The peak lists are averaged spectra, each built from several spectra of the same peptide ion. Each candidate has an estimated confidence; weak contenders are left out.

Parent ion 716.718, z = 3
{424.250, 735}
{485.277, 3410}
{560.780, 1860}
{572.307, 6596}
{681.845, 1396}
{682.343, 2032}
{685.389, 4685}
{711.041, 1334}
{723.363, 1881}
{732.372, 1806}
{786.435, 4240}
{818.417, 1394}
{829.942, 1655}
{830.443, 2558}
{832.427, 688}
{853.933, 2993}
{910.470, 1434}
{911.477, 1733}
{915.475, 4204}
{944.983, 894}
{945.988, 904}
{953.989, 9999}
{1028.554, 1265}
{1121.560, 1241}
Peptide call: LQSLAGQHADVLETLSPNVR
P(correct): 99%
Other candidates: none in contention
Modifications: none
Formula: C92H154N28O31
Explained intensity: 85%
Assignments: 424.250 [b4-H2O]; 485.277 [y4]; 560.780 [b11^2+]; 572.307 [y5]; 681.845 [b13^2+]; 682.343 [b13^2+ iso1]; 685.389 [y6]; 723.363 [b14-H2O^2+]; 732.372 [b14^2+]; 786.435 [y7]; 818.417 [y15^2+]; 832.427 [b16^2+]; 853.933 [y16^2+]; 910.470 [y17^2+]; 915.475 [y8]; 944.983 [y18-H2O^2+]; 953.989 [y18^2+]; 1028.554 [y9]

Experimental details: Organism of origin: Zea mays. Tandem mass spectra were obtained by CID.